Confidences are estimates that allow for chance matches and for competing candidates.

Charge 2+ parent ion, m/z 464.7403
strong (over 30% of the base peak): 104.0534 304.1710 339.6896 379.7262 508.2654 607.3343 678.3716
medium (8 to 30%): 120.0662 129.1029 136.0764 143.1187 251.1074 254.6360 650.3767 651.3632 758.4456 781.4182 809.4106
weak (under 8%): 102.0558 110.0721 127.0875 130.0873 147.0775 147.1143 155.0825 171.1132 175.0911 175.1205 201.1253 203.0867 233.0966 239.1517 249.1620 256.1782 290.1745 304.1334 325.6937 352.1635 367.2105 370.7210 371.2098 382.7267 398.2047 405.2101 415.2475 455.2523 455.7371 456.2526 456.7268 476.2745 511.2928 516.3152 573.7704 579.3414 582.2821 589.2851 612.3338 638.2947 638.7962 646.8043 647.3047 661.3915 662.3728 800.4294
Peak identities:
y1 +T: 120.07
y2 +M: 251.11
b2 +VR: 256.18
b4 +HD: 508.27
b4²⁺: 254.64
b5 +V: 607.33
b5²⁺: 304.17
b6 +A: 678.37
b6²⁺: 339.69
b7 +M: 809.41
b7²⁺: 405.21
y1-H2O: 102.06
y2-H2O: 233.10
y3-H2O: 304.13
b2-NH3: 239.15
a5: 579.34
a6: 650.38
a7: 781.42
parent-H2O²⁺: 455.74
int VA-CO: 143.12
int VA: 171.11
int AM-CO: 175.09
int AM: 203.09
int HDV: 352.16
immonium M: 104.05
immonium H: 110.07
Interpretation: VRHDVAMT
Certainty: high, 95%
PTMs: none
Intensity explained: 72%
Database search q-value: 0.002
Observed mass: 927.466 Da
Cleavage: one end was not made by the enzyme
Stretches of unproven order: V1-R2, H3-D4

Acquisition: Source species: Desulfofundulus sp. TPOSR. Sample details: strain: TPOSR (DSM 110707); genome: GCF_011393055.1; material: cells; time: mid-exponential phase. The proteins had been digested by trypsin. Instrument: Orbitrap Exploris 480, HCD.